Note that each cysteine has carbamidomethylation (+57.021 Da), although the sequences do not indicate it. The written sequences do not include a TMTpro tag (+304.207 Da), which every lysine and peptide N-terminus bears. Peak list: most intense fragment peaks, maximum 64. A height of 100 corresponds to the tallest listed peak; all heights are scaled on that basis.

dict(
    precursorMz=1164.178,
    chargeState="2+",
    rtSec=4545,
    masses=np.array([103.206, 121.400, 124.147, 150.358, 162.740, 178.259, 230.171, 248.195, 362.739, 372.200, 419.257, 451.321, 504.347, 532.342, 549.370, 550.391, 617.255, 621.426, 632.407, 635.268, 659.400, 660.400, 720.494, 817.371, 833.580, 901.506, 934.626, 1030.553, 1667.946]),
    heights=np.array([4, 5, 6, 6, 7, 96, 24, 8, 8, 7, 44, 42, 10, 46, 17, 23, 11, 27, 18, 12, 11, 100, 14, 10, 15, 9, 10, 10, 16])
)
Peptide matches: {"NLQPGSEYTVTLVAVK": "99%"}
Mods: only the fixed ones; Elemental formula: C93[13C]14H177N21[15N]4O31; Explained intensity: 64%; Cleavages seen: 11 of 15; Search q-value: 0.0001; Species: Mus musculus; Order not fixed by the main ion series: P4-S6, Y8-V10
Peak identities: 451.321 y1; 550.391 y2; 621.426 y3; 720.494 y4; 833.580 y5; 934.626 y6; 1667.946 y13; 419.257 b1; 532.342 b2; 660.400 b3; 901.506 b6; 1030.553 b7; 504.347 a2; 632.407 a3; 635.268 PGSEYT internal

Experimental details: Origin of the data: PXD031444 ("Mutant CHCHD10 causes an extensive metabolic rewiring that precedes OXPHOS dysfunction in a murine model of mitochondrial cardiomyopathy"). The sample under study is from Mus musculus. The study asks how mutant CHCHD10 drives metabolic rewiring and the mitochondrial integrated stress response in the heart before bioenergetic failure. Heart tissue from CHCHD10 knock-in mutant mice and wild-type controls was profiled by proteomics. Recorded for this sample: material: heart. The sample was digested using trypsin. Measured on Orbitrap Fusion Lumos (HCD).